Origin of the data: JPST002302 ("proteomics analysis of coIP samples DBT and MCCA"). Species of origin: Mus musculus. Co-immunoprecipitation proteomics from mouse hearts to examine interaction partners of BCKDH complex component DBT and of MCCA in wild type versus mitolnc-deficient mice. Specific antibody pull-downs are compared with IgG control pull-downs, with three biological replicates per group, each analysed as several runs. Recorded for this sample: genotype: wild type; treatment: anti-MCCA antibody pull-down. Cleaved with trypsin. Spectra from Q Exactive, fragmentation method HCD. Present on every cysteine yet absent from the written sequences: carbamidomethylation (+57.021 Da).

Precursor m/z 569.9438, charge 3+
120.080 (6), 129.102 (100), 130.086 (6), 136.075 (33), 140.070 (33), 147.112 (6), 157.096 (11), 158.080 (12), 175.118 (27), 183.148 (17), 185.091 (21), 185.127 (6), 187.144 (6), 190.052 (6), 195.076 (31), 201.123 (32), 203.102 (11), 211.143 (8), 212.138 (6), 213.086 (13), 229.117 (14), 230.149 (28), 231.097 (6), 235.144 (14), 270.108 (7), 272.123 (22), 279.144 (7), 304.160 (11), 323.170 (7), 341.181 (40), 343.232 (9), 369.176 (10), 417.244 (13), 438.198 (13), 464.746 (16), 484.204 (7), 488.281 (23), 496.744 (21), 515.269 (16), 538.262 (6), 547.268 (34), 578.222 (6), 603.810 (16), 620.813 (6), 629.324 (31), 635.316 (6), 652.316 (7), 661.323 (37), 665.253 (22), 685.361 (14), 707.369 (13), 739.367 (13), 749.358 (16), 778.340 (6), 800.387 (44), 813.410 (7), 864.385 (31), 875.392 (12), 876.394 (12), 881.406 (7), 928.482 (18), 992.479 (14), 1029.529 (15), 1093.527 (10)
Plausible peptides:
1. ETGVDLTKDNM(ox)ALQ(deam)R	99%
Precursor mass error: -2.9 ppm
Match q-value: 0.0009
Protein: Stress-70 protein, mitochondrial (Hspa9, P38647)
Protein positions: 293-307
Species: Mus musculus
Neutral mass: 1706.810 Da
Stretches of unproven order: E1-T2, G3-V4
Fragment assignments:
120.080 6 n/a
129.102 100 n/a
130.086 6 n/a
136.075 33 n/a
140.070 33 n/a
147.112 6 n/a
157.096 11 n/a
158.080 12 n/a
175.118 27 y1
183.148 17 n/a
185.091 21 n/a
185.127 6 n/a
187.144 6 n/a
190.052 6 n/a
195.076 31 n/a
201.123 32 n/a
203.102 11 a2
211.143 8 n/a
212.138 6 n/a
213.086 13 b2-H2O
229.117 14 n/a
230.149 28 n/a
231.097 6 b2
235.144 14 n/a
270.108 7 b3-H2O
272.123 22 internal-GVD
279.144 7 n/a
304.160 11 y2
323.170 7 n/a
341.181 40 n/a
343.232 9 internal-LTK
369.176 10 b4-H2O
417.244 13 y3
438.198 13 n/a
464.746 16 y8-CH4SO^2+
484.204 7 b5-H2O
488.281 23 y4
496.744 21 y8^2+
515.269 16 y9-CH4SO^2+
538.262 6 y9-H2O^2+
547.268 34 y9^2+
578.222 6 n/a
603.810 16 y10^2+
620.813 6 n/a
629.324 31 y11-CH4SO^2+
635.316 6 y5
652.316 7 y11-H2O^2+
661.323 37 y11^2+
665.253 22 n/a
685.361 14 y6-CH4SO
707.369 13 y13-CH4SO^2+
739.367 13 y13^2+
749.358 16 y6
778.340 6 n/a
800.387 44 y7-CH4SO
813.410 7 n/a
864.385 31 y7
875.392 12 n/a
876.394 12 n/a
881.406 7 n/a
928.482 18 y8-CH4SO
992.479 14 y8
1029.529 15 y9-CH4SO
1093.527 10 y9